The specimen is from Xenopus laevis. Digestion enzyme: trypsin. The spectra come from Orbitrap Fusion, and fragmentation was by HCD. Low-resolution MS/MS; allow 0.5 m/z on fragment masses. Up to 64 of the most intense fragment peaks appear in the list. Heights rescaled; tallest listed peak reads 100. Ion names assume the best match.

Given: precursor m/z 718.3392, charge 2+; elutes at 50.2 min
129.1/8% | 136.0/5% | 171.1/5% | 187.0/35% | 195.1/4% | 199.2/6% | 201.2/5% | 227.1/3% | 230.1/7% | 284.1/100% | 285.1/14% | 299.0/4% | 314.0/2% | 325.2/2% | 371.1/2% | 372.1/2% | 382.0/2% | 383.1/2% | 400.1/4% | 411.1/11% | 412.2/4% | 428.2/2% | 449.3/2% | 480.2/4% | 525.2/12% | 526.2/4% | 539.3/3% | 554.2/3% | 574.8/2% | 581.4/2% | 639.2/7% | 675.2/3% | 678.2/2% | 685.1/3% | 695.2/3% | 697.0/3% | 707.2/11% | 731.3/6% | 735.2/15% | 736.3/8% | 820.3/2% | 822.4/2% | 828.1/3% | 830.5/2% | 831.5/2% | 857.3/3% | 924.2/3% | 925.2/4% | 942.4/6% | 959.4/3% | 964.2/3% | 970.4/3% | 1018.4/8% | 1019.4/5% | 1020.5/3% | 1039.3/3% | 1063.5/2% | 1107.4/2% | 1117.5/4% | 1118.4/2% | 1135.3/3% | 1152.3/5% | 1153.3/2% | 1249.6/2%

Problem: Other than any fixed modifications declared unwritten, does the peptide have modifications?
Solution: No, there is none to report.

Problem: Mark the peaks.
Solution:
187.0: y2 +PA
284.1: y3 +P
1018.4: y10
230.1: b2 +ND
828.1: b8
942.4: b9 +N
1039.3: b10 +P
1249.6: b12 +LP
299.0: b3-H2O
400.1: b4-H2O
695.2: b7-H2O
924.2: b9-H2O
925.2: b9-NH3
1019.4: y10 iso1

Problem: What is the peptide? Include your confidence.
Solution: NDSTPPTDNPLPPA
Confidence: very high